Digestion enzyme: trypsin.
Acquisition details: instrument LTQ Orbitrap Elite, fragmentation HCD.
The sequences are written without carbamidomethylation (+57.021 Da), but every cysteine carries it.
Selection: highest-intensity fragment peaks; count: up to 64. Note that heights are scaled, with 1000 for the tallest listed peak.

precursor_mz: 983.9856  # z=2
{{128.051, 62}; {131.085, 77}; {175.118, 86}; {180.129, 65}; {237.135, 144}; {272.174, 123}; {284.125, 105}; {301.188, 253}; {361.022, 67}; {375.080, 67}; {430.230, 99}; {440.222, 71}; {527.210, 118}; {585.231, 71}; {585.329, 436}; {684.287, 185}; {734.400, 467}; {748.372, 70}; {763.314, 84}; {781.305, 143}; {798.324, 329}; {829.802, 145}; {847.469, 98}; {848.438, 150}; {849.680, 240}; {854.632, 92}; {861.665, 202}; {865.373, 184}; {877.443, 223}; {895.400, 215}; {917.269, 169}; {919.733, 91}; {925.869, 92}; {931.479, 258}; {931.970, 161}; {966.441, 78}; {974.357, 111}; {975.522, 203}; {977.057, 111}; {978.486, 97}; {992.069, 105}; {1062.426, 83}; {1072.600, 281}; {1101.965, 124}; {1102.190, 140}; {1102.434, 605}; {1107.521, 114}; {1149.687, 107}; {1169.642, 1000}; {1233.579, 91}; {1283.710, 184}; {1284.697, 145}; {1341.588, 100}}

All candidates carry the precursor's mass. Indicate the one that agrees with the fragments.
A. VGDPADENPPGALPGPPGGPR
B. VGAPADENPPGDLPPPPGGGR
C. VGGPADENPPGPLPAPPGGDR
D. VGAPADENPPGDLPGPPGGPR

Answer: A

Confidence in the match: near certain, 99%
Assignments: y1 (175.12) | y2 (272.17) | int(DPA) (284.13) | b5 (440.22) | int(PADEN) (527.21) | y13^2 (585.33) | b7 (684.29) | y8 (734.40) | b8-NH3 (781.31) | b8 (798.32) | y9 (847.47) | y18^2 (848.44) | b9 (895.40) | y11 (975.52) | y12 (1072.60) | y13 (1169.64) | b13 (1233.58) | y14 (1283.71)